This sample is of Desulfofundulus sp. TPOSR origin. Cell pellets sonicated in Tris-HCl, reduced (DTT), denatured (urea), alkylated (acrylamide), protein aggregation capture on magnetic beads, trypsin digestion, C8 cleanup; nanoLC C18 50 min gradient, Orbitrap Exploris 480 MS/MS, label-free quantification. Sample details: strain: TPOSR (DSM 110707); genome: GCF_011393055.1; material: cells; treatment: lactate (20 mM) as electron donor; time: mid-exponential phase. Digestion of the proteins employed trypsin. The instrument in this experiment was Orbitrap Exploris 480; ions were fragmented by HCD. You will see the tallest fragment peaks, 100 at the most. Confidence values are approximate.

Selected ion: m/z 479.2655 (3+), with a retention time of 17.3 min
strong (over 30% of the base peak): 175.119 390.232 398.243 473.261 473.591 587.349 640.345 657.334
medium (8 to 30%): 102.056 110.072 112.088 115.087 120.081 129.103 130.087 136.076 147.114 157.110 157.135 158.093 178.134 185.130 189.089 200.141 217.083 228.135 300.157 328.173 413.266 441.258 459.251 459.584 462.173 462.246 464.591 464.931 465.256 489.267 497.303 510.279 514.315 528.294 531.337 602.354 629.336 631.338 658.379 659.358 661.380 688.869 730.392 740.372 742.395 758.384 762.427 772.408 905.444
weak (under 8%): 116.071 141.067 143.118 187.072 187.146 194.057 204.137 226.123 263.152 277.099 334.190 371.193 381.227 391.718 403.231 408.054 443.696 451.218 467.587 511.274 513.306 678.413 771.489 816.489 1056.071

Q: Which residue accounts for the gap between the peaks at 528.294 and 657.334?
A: gap=129.040; residue=glutamate (E); residue mass=129.043

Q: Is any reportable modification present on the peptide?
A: No modifications to list.

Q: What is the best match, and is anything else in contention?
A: RGGGLSETFTVRR (99%)

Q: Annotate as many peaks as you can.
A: 102.056: imm. E; 112.088: imm. R-NH3; 120.081: imm. F; 157.110: y1-H2O; 158.093: y1-NH3; 175.119: y1; 189.089: int(SE-CO); 217.083: int(SE); 228.135: int(GGL); 328.173: b4; 381.227: y6-H2O^2; 390.232: y6^2; 413.266: y3-NH3; 441.258: b5; 473.261: p-H2O^3; 473.591: p-NH3^3; 489.267: y8-H2O^2; 510.279: b6-H2O; 514.315: y4-NH3; 528.294: b6; 531.337: y4; 629.336: a7; 631.338: b12^2; 640.345: y12^2; 657.334: b7; 661.380: y5-NH3; 678.413: y5; 730.392: a8; 740.372: b8-H2O; 758.384: b8; 762.427: y6-NH3; 905.444: b9

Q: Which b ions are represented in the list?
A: b4, b5, b6, b7, b8, b9 and b12.

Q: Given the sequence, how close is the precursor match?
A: Against the calculated m/z of 479.2637, the error is +3.8 ppm.